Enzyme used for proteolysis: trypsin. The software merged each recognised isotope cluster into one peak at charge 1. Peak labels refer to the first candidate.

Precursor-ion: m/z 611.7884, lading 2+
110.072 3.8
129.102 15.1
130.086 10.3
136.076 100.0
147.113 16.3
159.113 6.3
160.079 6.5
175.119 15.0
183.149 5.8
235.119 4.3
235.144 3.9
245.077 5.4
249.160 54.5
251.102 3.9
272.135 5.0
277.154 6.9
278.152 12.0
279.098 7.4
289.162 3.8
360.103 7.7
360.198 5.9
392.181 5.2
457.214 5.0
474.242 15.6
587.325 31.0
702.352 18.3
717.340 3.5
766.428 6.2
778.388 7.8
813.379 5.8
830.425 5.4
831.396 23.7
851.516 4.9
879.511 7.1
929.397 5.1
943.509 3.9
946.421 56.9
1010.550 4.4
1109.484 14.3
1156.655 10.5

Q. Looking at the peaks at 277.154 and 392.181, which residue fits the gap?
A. The difference is 115.027, which corresponds to aspartate (D), residue mass 115.027.

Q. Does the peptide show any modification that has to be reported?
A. None.

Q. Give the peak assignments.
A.
immonium Y: 136.08
y1: 175.12
int. DE: 245.08
a2: 249.16
int. YD-CO: 251.10
y2-NH3: 272.14
b2: 277.15
int. YD: 279.10
y2: 289.16
int. DED: 360.10
y3: 360.20
b3: 392.18
y4-NH3: 457.21
y4: 474.24
y5: 587.33
y6: 702.35
y7-H2O: 813.38
y7: 831.40
y8-NH3: 929.40
y8: 946.42
y9: 1109.48

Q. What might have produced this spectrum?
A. LYDEDINANR
How sure: 99%

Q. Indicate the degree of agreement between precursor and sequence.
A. Expected m/z 611.7886; deviation -0.3 ppm.

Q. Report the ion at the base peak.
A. That peak, m/z 136.076, is immonium Y: the immonium ion of tyrosine.

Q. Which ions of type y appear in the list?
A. y1, y2, y3, y4, y5, y6, y7, y8 and y9.

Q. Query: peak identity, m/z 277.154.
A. The ion b2 accounts for m/z 277.154: the first 2 residues (LY), charge 1+.